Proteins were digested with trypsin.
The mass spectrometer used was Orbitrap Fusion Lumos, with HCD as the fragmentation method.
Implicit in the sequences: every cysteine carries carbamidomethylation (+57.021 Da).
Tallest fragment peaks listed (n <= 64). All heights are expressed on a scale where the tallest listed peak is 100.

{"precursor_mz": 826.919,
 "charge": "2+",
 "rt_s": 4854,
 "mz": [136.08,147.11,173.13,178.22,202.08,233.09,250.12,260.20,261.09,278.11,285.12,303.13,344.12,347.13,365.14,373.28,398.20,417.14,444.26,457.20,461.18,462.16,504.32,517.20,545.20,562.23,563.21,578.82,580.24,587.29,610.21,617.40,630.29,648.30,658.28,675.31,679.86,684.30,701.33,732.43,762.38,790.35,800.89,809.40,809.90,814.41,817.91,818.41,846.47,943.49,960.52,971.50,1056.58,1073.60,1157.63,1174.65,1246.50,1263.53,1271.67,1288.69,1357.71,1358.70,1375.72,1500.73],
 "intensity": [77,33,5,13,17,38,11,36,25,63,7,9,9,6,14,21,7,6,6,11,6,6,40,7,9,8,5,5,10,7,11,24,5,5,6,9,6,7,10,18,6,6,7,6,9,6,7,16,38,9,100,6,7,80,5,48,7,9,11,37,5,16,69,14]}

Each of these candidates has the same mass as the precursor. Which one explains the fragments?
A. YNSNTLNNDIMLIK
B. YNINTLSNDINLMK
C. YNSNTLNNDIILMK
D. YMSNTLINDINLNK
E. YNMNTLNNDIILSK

A, i.e. YNSNTLNNDIMLIK.

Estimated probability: 99%
Annotation: 147.11 [y(1)+], 260.20 [y(2)+], 373.28 [y(3)+], 504.32 [y(4)+], 617.40 [y(5)+], 732.43 [y(6)+], 846.47 [y(7)+], 960.52 [y(8)+], 1073.60 [y(9)+], 1174.65 [y(10)+], 1288.69 [y(11)+], 1375.72 [y(12)+], 278.11 [b(2)+], 365.14 [b(3)+], 580.24 [b(5)+], 943.49 [y(8)-NH3+], 1056.58 [y(9)-NH3+], 1157.63 [y(10)-NH3+], 578.82 [y(10)-H2O++], 1271.67 [y(11)-NH3+], 1357.71 [y(12)-H2O+], 1358.70 [y(12)-NH3+], 261.09 [b(2)-NH3+], 347.13 [b(3)-H2O+], 461.18 [b(4)-H2O+], 462.16 [b(4)-NH3+], 562.23 [b(5)-H2O+], 563.21 [b(5)-NH3+], 675.31 [b(6)-H2O+], 1263.53 [b(11)-NH3+], 250.12 [a(2)+], 817.91 [p-H2O++], 818.41 [p-NH3++], 202.08 [internal NS], 285.12 [internal SNT-H2O], 303.13 [internal SNT], 344.12 [internal NND], 457.20 [internal LNND], 136.08 [Imm-Y]